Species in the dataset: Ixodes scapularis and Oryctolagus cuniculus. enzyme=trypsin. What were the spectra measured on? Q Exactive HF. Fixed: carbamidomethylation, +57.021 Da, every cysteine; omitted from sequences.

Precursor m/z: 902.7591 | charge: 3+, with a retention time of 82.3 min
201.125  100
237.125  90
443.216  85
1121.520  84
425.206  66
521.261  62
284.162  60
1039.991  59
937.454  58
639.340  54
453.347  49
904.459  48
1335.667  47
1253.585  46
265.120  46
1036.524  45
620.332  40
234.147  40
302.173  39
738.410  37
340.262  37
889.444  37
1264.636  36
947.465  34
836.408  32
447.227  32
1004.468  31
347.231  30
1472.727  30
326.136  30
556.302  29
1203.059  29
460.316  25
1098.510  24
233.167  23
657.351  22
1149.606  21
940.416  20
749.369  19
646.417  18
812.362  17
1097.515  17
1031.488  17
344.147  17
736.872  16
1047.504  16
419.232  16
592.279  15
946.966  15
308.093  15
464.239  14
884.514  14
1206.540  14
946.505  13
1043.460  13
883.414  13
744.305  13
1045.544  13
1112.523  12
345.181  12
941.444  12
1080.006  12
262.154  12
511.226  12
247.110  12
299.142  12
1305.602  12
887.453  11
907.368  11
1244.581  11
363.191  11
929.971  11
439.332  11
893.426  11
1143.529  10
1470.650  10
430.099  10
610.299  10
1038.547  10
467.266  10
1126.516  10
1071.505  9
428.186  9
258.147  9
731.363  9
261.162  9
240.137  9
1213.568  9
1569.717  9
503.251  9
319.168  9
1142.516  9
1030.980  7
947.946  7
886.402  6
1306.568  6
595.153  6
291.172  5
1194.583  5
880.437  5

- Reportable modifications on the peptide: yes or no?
  Modifications to report: none.

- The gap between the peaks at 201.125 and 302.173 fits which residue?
  The two peaks differ by 101.048; this matches threonine (T), residue mass 101.048.

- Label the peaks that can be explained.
  234.15 -> y2 +SK; 363.19 -> y3 +E; 464.24 -> y4 +T; 521.26 -> y5 +G; 620.33 -> y6 +V; 749.37 -> y7 +E; 836.41 -> y8 +S; 937.45 -> y9 +T; 1036.52 -> y10 +V; 1149.61 -> y11 +I; 1264.64 -> y12 +D; 1335.67 -> y13 +A; 1472.73 -> y14 +H; 736.87 -> y14++; 889.44 -> y17++ +TGF; 946.97 -> y18++ +D; 1004.47 -> y19++ +D; 1039.99 -> y20++ +A; 1121.52 -> y21++ +Y; 1203.06 -> y22++ +Y; 1253.59 -> y23++ +T; 201.13 -> b2 +TV; 302.17 -> b3 +T; 345.18 -> y3-H2O; 503.25 -> y5-H2O; 731.36 -> y7-H2O; 880.44 -> y17-H2O++; 1030.98 -> y20-H2O++; 1112.52 -> y21-H2O++; 1244.58 -> y23-H2O++; 284.16 -> b3-H2O; 447.23 -> b4-H2O; 610.30 -> b5-H2O; 237.13 -> int(TY-CO); 240.14 -> int(VGT-H2O); 247.11 -> int(TY-H2O); 258.15 -> int(VGT); 265.12 -> int(TY); 428.19 -> int(TYY); 1031.49 -> y20-H2O++ 13C

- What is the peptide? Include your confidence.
  TVTYYADDTGFHADIVTSEVGTESK
Confidence: 99%

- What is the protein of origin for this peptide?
  Cuticular protein, putative (8026846, B7PA48, Ixodes scapularis), residues 72 to 96.

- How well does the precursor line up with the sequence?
  Taking 902.7521 as the calculated m/z, the error equals +7.8 ppm.